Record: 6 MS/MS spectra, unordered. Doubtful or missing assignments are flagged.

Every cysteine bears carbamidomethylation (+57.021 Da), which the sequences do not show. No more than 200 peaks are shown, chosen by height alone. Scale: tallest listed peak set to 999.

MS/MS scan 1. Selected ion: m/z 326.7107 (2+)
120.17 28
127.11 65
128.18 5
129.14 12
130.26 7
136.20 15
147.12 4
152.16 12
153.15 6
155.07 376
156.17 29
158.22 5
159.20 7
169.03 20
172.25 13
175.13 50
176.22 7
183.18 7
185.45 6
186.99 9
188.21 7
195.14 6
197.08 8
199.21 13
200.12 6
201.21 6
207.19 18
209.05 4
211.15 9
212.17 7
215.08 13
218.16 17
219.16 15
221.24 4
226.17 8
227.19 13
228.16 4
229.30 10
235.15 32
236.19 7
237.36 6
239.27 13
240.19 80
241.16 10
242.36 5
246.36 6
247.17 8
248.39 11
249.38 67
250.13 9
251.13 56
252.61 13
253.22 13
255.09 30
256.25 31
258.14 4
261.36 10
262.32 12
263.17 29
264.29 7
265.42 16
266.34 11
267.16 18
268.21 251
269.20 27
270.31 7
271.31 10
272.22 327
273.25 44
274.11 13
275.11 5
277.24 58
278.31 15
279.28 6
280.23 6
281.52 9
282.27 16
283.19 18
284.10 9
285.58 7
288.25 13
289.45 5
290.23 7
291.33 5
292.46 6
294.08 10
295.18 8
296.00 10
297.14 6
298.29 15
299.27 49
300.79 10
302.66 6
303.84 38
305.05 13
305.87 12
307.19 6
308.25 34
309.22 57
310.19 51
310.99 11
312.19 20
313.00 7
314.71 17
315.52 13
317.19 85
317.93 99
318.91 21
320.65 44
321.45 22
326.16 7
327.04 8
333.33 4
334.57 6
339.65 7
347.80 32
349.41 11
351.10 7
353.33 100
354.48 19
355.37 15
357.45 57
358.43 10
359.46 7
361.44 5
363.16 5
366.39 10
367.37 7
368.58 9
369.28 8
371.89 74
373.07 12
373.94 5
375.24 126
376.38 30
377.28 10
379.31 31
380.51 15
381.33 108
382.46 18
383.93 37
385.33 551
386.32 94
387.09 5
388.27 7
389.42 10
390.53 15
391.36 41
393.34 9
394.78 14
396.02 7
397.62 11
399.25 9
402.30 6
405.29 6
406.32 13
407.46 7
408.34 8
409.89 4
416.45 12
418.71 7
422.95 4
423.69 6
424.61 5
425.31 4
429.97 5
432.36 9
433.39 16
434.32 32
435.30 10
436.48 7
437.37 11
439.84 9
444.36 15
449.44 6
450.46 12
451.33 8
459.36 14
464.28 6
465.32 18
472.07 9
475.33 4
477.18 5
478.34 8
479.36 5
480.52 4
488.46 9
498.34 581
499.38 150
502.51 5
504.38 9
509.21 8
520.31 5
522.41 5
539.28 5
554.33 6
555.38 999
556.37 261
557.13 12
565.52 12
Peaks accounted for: none
Assignment: none found

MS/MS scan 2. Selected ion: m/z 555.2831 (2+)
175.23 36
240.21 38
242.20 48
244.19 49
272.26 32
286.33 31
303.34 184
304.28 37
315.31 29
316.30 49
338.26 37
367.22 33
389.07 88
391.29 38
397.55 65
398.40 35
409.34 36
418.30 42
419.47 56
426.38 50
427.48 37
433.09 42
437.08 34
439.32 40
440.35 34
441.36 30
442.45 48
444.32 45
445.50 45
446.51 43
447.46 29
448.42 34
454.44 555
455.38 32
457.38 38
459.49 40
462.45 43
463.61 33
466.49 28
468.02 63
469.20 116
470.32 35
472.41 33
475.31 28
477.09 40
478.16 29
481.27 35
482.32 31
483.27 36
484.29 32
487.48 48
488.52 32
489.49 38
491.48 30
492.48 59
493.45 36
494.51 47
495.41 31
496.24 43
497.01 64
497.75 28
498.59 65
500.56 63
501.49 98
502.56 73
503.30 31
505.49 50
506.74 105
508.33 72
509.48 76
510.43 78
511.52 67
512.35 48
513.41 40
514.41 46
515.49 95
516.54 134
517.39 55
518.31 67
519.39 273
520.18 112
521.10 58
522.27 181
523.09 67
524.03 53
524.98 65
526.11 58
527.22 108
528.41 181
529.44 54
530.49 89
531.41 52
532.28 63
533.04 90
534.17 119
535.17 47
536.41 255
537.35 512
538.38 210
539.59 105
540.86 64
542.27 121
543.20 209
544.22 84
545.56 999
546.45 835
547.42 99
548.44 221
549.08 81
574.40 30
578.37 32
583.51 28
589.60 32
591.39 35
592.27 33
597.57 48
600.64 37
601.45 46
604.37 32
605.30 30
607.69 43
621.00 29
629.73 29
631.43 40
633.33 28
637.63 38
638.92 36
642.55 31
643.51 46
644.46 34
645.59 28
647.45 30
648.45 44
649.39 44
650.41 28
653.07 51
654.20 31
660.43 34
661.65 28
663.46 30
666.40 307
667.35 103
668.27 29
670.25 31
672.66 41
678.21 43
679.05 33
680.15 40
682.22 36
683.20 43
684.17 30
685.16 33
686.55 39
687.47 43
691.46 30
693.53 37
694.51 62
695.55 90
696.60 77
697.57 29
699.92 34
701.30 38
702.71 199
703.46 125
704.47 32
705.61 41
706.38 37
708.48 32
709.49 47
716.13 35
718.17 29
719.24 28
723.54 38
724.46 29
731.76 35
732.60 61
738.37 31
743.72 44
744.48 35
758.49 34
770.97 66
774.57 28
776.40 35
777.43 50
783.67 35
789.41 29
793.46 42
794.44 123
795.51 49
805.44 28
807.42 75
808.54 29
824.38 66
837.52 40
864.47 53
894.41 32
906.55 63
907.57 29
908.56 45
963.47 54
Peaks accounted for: y2 +RK (303.34) | y3 +D (418.30) | y4 +T (519.39) | y5 +F (666.40) | y6 +Q (794.44) | y7^2 +I (454.44) | b7 (807.42) | b8 +R (963.47) | y5 13C (667.35) | y6 13C (795.51) | b7 13C (808.54)
Assignment: SDIQFTDRK
Estimated confidence: very strong, 98%
Elemental formula: C47H76N14O17
Backbone bonds with an ion: 7 of 8

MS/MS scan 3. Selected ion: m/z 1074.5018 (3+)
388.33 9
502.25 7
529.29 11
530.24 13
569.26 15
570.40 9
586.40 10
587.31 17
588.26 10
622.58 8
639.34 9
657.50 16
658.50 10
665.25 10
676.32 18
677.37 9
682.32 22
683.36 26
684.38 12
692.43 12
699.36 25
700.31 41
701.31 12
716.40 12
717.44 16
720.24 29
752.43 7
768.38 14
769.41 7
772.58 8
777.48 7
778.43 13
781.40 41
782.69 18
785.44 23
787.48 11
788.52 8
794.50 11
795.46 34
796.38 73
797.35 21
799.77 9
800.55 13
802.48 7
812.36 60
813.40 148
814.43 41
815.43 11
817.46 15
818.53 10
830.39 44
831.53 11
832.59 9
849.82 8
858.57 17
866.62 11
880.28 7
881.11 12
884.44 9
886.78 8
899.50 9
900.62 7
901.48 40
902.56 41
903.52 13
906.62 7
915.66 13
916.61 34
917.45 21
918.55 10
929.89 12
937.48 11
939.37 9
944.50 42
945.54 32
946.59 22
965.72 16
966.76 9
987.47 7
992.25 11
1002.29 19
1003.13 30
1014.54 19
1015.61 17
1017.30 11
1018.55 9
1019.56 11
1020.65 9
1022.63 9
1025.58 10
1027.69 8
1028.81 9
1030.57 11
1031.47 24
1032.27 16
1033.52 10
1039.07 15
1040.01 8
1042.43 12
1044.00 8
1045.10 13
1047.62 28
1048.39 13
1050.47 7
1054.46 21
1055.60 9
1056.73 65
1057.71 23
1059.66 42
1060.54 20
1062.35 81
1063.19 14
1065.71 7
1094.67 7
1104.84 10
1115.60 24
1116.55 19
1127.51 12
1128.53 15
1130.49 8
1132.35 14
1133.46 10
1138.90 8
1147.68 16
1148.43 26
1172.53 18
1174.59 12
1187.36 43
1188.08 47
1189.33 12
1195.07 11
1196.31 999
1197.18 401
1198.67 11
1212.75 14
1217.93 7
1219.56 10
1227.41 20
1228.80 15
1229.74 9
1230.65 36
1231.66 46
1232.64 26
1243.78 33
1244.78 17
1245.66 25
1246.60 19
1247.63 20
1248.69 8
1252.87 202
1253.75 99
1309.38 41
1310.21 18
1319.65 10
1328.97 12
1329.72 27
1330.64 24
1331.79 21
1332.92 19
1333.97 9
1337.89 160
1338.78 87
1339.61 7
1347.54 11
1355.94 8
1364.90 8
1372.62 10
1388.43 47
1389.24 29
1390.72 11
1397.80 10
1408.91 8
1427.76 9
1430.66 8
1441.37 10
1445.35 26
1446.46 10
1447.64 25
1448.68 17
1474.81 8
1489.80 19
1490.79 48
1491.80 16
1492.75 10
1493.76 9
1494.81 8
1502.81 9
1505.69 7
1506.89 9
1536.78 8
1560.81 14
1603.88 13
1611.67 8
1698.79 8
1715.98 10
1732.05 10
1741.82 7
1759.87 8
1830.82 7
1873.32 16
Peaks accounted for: none
Assignment: no peptide assigned

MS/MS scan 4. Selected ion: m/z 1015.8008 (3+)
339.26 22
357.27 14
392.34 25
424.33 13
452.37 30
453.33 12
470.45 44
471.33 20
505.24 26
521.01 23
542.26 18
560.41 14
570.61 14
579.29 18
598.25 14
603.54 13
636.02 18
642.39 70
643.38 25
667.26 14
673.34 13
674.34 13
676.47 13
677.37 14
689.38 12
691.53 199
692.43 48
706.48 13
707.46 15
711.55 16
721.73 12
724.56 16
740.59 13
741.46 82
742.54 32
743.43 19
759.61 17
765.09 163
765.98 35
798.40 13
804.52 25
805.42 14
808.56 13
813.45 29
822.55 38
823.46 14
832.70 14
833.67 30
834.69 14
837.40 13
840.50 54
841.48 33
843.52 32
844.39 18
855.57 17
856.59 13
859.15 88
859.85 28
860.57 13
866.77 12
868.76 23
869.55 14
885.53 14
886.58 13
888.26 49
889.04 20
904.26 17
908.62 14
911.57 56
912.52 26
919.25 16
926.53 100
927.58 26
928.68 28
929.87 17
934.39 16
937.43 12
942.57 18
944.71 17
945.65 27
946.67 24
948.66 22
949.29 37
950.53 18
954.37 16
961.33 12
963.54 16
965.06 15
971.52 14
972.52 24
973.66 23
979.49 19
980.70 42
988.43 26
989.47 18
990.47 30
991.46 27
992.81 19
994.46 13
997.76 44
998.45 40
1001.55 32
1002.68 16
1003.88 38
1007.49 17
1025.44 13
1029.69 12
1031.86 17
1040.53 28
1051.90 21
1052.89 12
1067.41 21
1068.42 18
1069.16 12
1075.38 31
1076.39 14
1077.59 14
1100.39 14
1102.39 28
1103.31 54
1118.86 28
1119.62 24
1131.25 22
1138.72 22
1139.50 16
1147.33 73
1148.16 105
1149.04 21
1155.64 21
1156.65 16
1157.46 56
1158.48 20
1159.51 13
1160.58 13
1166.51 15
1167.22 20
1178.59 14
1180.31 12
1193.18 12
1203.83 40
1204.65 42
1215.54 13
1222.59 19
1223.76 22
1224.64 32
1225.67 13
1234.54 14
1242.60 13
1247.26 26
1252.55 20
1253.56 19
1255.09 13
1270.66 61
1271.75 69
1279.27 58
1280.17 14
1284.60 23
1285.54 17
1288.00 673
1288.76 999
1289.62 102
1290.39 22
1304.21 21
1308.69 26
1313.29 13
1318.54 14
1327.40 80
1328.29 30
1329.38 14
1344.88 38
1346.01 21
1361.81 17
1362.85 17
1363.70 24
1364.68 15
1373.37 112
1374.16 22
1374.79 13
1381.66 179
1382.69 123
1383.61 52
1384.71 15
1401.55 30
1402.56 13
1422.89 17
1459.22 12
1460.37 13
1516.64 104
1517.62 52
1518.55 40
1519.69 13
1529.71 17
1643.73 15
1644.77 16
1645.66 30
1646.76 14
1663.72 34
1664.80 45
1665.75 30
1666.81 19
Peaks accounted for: none
Assignment: not identified

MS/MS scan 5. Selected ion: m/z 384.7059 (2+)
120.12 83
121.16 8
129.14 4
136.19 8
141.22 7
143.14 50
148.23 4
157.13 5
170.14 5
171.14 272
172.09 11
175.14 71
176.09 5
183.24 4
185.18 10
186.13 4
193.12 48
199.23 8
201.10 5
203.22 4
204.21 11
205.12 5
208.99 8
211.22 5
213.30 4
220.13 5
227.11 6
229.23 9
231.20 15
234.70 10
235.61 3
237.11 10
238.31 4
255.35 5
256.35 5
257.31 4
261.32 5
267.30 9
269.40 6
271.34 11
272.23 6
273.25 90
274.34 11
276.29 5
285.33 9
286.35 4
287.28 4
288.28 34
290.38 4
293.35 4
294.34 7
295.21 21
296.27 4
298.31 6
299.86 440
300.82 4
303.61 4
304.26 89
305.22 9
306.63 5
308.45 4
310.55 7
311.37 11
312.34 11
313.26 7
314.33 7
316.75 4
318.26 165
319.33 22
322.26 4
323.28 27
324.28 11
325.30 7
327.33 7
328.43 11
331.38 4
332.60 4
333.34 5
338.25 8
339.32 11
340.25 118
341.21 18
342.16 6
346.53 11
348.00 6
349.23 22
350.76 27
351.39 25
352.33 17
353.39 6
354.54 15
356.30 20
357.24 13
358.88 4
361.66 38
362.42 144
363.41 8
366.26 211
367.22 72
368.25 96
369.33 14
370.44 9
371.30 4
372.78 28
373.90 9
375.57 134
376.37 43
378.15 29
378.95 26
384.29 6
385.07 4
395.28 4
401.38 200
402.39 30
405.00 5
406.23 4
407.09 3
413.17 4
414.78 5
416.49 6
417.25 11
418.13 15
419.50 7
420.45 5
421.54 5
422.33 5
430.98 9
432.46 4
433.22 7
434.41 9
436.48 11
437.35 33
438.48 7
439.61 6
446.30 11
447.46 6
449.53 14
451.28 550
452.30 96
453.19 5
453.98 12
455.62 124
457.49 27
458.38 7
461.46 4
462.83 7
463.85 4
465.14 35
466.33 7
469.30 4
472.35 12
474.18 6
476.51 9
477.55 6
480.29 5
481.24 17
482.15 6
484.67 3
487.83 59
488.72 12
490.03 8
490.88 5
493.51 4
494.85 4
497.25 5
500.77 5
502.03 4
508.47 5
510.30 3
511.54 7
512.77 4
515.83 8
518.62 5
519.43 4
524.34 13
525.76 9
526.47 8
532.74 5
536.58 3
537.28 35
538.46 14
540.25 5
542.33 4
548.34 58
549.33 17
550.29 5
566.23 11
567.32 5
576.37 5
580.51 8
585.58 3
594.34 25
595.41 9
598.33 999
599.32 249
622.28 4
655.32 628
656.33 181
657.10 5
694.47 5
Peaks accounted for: none
Assignment: unidentified

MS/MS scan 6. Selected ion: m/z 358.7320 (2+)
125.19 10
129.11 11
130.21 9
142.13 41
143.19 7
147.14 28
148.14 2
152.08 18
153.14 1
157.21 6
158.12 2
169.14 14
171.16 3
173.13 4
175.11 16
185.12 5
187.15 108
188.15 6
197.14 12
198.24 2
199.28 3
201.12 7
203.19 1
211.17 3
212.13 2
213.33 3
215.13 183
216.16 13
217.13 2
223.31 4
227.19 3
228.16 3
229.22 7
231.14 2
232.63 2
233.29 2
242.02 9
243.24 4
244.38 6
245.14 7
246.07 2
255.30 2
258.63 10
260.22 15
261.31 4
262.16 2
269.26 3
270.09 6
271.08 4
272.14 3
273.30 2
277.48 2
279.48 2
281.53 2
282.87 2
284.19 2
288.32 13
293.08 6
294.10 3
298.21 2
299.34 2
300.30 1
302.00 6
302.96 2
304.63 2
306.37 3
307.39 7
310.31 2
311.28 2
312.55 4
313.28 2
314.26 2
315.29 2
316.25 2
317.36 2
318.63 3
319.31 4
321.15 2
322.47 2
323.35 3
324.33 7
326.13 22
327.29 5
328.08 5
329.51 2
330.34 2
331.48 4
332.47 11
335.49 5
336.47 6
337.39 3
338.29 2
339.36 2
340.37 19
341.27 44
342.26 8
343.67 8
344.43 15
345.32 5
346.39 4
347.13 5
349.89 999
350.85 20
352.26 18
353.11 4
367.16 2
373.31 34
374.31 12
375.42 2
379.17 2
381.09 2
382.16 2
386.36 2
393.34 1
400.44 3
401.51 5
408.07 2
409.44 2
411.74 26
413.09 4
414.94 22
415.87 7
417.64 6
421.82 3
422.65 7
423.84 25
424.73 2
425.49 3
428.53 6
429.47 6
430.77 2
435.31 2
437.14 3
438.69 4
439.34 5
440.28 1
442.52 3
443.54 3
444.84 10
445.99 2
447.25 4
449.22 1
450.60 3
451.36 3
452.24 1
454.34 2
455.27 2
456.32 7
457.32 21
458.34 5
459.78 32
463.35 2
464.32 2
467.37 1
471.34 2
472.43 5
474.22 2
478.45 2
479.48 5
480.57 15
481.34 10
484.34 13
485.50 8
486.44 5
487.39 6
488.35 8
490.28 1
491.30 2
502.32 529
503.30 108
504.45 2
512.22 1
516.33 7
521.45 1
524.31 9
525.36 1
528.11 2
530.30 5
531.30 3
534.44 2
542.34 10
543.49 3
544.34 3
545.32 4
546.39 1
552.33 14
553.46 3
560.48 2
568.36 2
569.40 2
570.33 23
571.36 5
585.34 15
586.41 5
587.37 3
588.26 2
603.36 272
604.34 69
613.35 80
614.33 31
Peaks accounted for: none
Assignment: no reliable match

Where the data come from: organism=Magallana gigas. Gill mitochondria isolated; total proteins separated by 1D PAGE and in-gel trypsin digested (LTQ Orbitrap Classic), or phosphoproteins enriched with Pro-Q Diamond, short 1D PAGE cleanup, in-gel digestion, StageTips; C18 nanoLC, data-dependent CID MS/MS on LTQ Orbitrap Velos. Protein digestion was performed with trypsin. Fragment masses are of low resolution, good to about 0.5 m/z.